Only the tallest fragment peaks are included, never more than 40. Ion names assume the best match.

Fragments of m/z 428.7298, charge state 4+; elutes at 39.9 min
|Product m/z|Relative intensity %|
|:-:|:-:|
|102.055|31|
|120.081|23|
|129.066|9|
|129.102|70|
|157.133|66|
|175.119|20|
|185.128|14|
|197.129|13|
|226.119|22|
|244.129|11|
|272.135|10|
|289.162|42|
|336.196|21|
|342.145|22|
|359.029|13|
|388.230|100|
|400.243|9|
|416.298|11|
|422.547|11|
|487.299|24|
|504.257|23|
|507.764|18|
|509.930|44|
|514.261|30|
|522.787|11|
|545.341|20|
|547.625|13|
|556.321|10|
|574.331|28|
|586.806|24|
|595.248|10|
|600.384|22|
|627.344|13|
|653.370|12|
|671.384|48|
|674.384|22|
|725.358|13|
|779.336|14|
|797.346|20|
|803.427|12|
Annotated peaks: {"y3 +LRK": 416.298, "y4 +E": 545.341, "y5 +E": 674.384, "y6 +E": 803.427, "y8^2+ +PN": 507.764, "y12^3+": 509.930, "y13^3+ +L": 547.625, "b2 +AL": 185.128, "y1-18": 129.102, "a2": 157.133, "internal VREE": 514.261, "Imm-E": 102.055}
Shortlist:
#1 ALVREEPNEEELRK | 99%
Mods: none | Molecular formula: C72H122N22O26 | Calculated monoisotopic mass: 1710.8901 Da | Precursor error: +0.0 ppm | Share of listed intensity explained: 37% | Protein: DNA polymerase I (polA, A0AAQ0LTH3) | Position in protein: 261-274 | Protein's organism: Bacteroides intestinalis | Neutral mass: 1710.890 Da | Order taken from the database: V3-E6, P7-N8, L12-K14

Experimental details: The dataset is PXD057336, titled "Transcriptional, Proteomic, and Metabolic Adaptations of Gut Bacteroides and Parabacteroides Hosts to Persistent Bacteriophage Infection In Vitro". Digestion of the proteins employed trypsin. Instrument used: Orbitrap Exploris 480. Fragmentation used: HCD.